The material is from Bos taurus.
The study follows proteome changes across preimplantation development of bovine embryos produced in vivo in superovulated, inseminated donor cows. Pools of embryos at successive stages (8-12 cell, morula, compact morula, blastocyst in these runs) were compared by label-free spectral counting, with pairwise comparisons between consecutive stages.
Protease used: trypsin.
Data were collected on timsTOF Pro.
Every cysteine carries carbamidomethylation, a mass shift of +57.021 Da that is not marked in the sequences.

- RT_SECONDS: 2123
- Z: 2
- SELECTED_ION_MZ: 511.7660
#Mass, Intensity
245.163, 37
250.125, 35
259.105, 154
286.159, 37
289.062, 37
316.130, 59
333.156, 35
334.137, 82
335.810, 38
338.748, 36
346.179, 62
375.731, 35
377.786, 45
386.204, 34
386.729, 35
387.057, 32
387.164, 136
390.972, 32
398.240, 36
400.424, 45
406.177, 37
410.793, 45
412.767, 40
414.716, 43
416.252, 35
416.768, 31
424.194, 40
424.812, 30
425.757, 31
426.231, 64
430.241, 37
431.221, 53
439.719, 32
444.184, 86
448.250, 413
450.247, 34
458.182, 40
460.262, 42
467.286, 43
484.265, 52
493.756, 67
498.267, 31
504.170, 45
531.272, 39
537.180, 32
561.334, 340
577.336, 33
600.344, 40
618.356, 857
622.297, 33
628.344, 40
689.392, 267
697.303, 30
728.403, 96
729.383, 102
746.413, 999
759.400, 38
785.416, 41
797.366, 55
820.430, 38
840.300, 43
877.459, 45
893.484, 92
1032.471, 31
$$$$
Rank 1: EFGAGLSSVR (confident)
Mods: none
Calculated mass: 1021.5193 Da
Error: -1.8 ppm
Explained intensity: 67%
Backbone bonds with an ion: 6 of 9
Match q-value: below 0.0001
From protein: 2-amino-3-ketobutyrate coenzyme A ligase, mitochondrial (GCAT, Q0P5L8)
Location: 94-103
Organism: Bos taurus
Residues the ladder does not order: S7-R10
Peak labels: 746.413 -> y8 | 618.356 -> y6 | 448.250 -> y4 | 561.334 -> y5 | 689.392 -> y7 | 259.105 -> b2-H2O | 387.164 -> b4-H2O | 729.383 -> y8-NH3 | 728.403 -> y8-H2O | 893.484 -> y9 | 444.184 -> b5-H2O | 334.137 -> b3 | 316.130 -> b3-H2O | 431.221 -> y4-NH3 | 600.344 -> y6-H2O | 430.241 -> y4-H2O | 333.156 -> int FGAG